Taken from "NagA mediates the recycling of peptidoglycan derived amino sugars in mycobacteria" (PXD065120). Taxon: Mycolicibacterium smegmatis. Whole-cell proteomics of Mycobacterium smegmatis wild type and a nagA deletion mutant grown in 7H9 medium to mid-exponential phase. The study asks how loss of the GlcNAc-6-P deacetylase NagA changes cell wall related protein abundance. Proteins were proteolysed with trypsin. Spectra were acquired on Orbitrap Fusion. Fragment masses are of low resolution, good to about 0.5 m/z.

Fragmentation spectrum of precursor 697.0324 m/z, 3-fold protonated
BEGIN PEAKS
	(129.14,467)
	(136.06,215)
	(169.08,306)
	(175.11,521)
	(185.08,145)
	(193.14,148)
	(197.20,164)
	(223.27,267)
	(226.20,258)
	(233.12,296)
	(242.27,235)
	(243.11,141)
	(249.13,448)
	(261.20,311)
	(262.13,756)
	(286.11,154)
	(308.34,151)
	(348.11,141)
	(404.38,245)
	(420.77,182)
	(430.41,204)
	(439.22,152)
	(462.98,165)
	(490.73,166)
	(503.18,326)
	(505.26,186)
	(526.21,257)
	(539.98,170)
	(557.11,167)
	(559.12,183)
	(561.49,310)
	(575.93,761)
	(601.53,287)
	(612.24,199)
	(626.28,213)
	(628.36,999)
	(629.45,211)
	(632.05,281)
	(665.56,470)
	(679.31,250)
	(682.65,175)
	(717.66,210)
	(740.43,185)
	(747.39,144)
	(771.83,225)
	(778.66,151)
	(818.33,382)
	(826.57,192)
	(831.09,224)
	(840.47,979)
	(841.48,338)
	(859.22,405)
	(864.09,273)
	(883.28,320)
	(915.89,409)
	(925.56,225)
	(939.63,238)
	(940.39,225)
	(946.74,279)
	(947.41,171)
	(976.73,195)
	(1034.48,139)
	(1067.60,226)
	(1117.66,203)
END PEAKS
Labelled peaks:
  169.08 a2
  175.11 y1
  197.20 b2
  262.13 y2
  420.77 y8++
  575.93 b10++
  628.36 y6
  629.45 y6 M+1
  840.47 y8
  841.48 y8 M+1
  883.28 y16++
  939.63 y9
  947.41 y17++
  1067.60 y10
Assignment: VPQAQFTHIKVPDGPPDSR (99%)
Modifications: none | Theoretical neutral mass: 2088.0752 Da | Error: +0.1 ppm | Backbone bonds with an ion: 8 of 18 | Source protein: Alcohol dehydrogenase GroES-like protein (MSMEI_6438, I7GGK5) | Organism: Mycolicibacterium smegmatis | Neutral mass: 2088.075 Da | Order not fixed by the main ion series: V1-P2, A4-I9, P12-D13, G14-D17